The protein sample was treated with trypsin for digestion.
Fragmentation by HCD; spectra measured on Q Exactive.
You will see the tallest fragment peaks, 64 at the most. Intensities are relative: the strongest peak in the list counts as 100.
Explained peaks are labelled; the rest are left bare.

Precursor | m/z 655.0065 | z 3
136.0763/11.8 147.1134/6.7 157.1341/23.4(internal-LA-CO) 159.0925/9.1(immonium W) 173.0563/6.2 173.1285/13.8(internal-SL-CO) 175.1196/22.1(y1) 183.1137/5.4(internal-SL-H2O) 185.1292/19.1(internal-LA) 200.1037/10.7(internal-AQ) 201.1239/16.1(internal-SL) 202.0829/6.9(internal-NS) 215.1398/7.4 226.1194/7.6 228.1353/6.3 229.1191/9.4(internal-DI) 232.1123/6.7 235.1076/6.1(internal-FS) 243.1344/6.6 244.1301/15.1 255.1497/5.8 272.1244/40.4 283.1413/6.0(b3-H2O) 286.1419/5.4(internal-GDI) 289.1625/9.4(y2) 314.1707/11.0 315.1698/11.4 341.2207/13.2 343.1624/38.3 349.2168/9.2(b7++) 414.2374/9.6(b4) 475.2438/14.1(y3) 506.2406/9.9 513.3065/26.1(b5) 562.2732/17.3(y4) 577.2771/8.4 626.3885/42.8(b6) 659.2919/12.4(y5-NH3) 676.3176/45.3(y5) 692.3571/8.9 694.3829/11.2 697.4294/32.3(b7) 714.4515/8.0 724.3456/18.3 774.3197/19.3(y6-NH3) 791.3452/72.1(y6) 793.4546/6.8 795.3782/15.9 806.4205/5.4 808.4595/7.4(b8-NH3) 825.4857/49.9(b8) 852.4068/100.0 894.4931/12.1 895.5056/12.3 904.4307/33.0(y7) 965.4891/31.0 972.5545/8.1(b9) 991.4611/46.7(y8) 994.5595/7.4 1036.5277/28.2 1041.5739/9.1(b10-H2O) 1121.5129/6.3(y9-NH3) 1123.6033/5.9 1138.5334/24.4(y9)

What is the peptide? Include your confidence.
KGDIVLAQFSLDNSWNR - 0.99
Likely co-fragmented peptide: DGVAIGAFAAMER/2 at m/z 654.32, with 173.06 b2; 272.12 b3; 343.16 b4; 506.24 y4; 577.28 y5; 724.35 y6; 852.41 y8; 965.49 y9; 1036.53 y10